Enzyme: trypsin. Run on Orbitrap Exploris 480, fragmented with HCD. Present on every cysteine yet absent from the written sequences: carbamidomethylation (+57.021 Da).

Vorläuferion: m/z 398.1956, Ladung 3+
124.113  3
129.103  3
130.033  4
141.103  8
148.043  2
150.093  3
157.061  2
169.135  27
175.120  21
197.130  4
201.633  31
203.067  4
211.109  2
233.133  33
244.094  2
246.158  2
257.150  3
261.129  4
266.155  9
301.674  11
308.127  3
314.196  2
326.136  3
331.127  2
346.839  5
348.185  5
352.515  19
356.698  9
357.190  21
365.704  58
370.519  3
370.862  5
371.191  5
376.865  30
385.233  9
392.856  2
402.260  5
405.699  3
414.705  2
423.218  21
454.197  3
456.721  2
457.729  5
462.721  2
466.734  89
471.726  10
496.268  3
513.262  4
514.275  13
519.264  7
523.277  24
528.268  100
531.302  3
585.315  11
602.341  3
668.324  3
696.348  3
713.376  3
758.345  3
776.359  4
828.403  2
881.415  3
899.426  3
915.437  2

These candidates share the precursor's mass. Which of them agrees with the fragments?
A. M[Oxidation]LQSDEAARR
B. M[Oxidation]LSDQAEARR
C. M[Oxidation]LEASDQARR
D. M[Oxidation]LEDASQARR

Answer: B
Matching b and y ions: 8 for A, 12 for B, 6 for C and 6 for D.

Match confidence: 0.99
Labelled peaks: 175.12 = y1, 197.13 = b2-64, 201.63 = y3^2, 203.07 = internal SD, 233.13 = a2, 244.09 = internal DQ, 257.15 = y4-18^2, 261.13 = b2, 266.16 = y4^2, 301.67 = y5^2, 314.20 = y2-17, 331.13 = internal SDQ, 356.70 = y6-18^2, 357.19 = y6-17^2, 365.70 = y6^2, 376.87 = precursor-64^3, 385.23 = y3-17, 402.26 = y3, 414.71 = y7-17^2, 423.22 = y7^2, 457.73 = y8-18^2, 466.73 = y8^2, 514.28 = y4-17, 523.28 = y9^2, 531.30 = y4, 585.32 = y5-17, 602.34 = y5, 713.38 = y6-17, 828.40 = y7-17, 915.44 = y8-17